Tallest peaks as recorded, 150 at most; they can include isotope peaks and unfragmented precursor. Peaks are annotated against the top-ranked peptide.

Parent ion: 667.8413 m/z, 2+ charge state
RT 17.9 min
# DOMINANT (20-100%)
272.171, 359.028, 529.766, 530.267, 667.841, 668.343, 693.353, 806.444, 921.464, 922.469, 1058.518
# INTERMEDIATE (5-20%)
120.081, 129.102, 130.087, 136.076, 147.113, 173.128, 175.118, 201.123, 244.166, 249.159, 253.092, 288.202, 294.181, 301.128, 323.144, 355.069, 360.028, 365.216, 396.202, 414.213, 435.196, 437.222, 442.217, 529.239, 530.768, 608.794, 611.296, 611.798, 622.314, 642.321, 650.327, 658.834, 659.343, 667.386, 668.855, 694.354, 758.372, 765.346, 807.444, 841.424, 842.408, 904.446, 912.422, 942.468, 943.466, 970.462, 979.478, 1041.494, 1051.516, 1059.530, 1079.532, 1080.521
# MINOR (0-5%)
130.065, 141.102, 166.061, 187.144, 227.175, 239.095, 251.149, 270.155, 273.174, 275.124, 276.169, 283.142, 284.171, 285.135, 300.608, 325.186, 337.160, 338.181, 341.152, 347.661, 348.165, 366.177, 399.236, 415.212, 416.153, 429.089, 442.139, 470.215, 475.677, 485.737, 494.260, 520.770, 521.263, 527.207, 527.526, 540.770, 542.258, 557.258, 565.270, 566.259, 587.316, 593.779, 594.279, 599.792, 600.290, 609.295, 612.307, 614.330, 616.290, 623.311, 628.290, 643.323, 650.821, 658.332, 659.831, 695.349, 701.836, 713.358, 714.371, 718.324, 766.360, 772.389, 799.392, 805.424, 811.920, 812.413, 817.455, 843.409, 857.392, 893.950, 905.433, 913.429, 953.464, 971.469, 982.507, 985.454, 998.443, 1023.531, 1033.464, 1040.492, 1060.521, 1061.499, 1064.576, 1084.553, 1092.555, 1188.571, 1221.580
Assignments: 147.11 y1; 294.18 y2; 365.22 y3; 494.26 y4; 622.31 y5; 693.35 y6; 806.44 y7; 921.46 y8; 1058.52 y9; 529.77 y9++; 1221.58 y10; 611.30 y10++; 414.21 b3; 529.24 b4; 642.32 b5; 713.36 b6; 841.42 b7; 970.46 b8; 485.74 b8++; 1041.49 b9; 1188.57 b10; 129.10 y1-H2O; 130.09 y1-NH3; 276.17 y2-H2O; 904.45 y8-NH3; 520.77 y9-H2O++; 396.20 b3-H2O; 249.16 a2; 614.33 a5; 942.47 a8; 658.83 p-H2O++; 667.84 p++; 253.09 internal-HD; 301.13 internal-YH; 366.18 internal-HDI; 416.15 internal-YHD; 120.08 immonium F; 136.08 immonium Y; 415.21 b3 isotope; 530.27 y9++ isotope; 530.77 y9++ 2nd isotope; 611.80 y10++ isotope; 643.32 b5 isotope; 668.34 p++ isotope; 694.35 y6 isotope; 807.44 y7 isotope; 922.47 y8 isotope; 943.47 a8 isotope; 971.47 b8 isotope; 1059.53 y9 isotope
Putative IDs:
  LYHDIAQQ(deam)AFK (prob. 95%)
Mods: deamidation on Q8; Precursor mass error: +1.0 ppm; Intensity explained: 63%; Protein: Eukaryotic translation initiation factor 3 subunit A (EIF3A, Q14152); Residues: 173-183; Protein's organism: Homo sapiens; Residues whose order the peaks leave open: none

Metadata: The sample was taken from Homo sapiens. Peptides were produced with trypsin as the protease. Peptide fragmentation: HCD.